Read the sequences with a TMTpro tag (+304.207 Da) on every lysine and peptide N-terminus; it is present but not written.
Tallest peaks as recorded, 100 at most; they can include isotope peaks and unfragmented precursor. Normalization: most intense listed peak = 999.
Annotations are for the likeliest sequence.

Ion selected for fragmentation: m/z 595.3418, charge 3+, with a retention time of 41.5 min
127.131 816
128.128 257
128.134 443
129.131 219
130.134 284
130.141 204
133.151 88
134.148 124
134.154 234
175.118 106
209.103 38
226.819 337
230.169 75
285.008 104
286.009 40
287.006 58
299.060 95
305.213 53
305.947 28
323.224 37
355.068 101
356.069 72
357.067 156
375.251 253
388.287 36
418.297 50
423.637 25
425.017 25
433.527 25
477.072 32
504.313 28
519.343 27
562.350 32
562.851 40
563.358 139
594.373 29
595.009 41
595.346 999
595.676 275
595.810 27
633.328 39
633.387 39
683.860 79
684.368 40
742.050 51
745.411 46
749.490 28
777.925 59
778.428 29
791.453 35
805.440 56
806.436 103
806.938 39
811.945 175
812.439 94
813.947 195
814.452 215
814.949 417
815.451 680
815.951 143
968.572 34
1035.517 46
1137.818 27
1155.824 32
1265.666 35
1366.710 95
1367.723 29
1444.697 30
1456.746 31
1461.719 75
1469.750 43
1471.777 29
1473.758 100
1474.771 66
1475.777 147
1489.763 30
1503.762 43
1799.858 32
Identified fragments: [(175.118, "y1"), (749.490, "y4"), (375.251, "y4²⁺"), (1265.666, "y10"), (633.328, "y10²⁺"), (1366.710, "y11"), (683.860, "y11²⁺"), (418.297, "b1"), (519.343, "b2"), (633.387, "b4"), (791.453, "b6"), (1035.517, "b8"), (805.440, "b11²⁺"), (305.213, "cleaved tag"), (127.131, "reporter"), (128.128, "reporter"), (128.134, "reporter"), (129.131, "reporter"), (130.134, "reporter"), (130.141, "reporter"), (133.151, "reporter"), (134.148, "reporter"), (134.154, "reporter"), (684.368, "y11²⁺ 13C"), (1367.723, "y11 13C")]
Interpretation: LTGGSAEDAAKR [0.98]
Modifications: only the fixed ones | Molecular formula: C63[13C]14H132N18[15N]4O25 | Mass error: -2.8 ppm | Bond coverage: 6 of 11 | Residues the ladder does not order: S5-A6, E7-D8, A9-K11

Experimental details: The enzyme used for digestion was trypsin. Source instrument: Orbitrap Fusion Lumos.